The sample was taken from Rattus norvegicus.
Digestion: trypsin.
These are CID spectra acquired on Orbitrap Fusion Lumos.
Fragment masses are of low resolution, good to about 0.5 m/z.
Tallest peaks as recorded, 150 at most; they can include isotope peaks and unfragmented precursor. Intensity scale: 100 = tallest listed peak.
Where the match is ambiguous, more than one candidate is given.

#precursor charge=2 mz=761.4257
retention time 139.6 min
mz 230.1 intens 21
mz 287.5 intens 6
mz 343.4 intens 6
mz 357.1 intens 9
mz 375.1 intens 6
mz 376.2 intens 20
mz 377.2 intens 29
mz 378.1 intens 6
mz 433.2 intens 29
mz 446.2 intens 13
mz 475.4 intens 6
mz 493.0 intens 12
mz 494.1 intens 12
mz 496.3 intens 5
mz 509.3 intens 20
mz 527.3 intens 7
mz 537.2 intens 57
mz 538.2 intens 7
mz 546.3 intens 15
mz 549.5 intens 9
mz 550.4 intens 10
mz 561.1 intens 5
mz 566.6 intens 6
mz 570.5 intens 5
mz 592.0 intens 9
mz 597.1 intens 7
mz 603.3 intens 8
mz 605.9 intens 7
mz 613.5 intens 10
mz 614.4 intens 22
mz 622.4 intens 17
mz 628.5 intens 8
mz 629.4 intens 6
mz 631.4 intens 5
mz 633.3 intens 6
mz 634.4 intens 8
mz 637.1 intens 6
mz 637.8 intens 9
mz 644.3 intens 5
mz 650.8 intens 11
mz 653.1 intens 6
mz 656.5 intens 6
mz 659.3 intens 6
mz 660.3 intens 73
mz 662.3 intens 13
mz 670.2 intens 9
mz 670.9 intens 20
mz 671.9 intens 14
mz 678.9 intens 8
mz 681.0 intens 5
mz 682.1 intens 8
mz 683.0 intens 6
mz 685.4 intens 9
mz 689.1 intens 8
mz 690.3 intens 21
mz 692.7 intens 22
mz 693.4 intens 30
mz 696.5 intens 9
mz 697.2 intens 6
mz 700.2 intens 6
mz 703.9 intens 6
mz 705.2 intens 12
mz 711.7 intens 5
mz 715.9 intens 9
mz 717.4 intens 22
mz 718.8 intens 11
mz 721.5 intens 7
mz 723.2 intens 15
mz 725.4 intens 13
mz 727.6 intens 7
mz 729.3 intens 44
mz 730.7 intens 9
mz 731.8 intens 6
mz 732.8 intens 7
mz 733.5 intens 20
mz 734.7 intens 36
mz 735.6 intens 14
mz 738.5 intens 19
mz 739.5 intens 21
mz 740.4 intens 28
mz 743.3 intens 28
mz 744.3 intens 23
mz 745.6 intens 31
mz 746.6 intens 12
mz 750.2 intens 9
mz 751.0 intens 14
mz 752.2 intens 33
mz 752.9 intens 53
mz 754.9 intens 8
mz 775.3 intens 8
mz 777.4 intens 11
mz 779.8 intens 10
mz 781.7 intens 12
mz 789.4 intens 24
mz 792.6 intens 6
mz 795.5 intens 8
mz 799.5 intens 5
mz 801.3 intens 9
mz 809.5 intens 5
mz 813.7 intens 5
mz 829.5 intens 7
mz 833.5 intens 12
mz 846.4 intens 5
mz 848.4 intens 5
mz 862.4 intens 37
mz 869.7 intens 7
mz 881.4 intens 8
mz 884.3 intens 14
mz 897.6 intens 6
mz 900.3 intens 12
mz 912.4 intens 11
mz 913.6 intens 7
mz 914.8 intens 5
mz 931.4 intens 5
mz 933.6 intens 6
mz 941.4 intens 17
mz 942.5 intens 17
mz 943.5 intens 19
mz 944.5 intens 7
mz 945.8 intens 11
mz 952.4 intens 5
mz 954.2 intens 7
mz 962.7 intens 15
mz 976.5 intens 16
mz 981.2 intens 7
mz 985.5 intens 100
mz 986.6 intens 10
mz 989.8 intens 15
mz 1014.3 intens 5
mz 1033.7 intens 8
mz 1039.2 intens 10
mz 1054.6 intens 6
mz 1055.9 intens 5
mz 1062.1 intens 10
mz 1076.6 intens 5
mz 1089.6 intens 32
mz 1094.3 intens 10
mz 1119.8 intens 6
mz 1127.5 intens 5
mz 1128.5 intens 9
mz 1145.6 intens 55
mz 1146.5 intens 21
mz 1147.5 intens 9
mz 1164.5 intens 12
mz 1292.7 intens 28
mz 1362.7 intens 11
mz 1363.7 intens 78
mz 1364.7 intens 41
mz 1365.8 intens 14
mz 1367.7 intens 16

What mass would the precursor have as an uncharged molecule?
It is 1520.837 Da, since (m/z − 1.00728) × 2 gives that value.

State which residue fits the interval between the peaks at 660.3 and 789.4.
Here the gap is 129.1, a match for glutamate (E) with its residue mass of 129.0.

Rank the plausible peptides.
(+229.16)-FC(+57.02)PVENIGK(+229.16)
P(correct): 0.99

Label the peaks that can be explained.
[(985.5, "y7"), (660.3, "y4"), (537.2, "b2"), (1145.6, "y8"), (752.9, "precursor-H2O++"), (862.4, "b5"), (1089.6, "b7"), (433.2, "y2"), (377.2, "b1"), (789.4, "y5"), (376.2, "y1"), (733.5, "b4"), (509.3, "a2"), (976.5, "b6"), (546.3, "y3"), (986.6, "y7 M+1"), (1128.5, "b8-H2O or y8-NH3"), (634.4, "b3"), (538.2, "b2 M+1"), (378.1, "b1 M+1")]

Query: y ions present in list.
y1, y2, y3, y4, y5, y7 and y8.

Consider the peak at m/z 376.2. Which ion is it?
Assignment for m/z 376.2: y1, i.e. the last residue (K), charge 1+.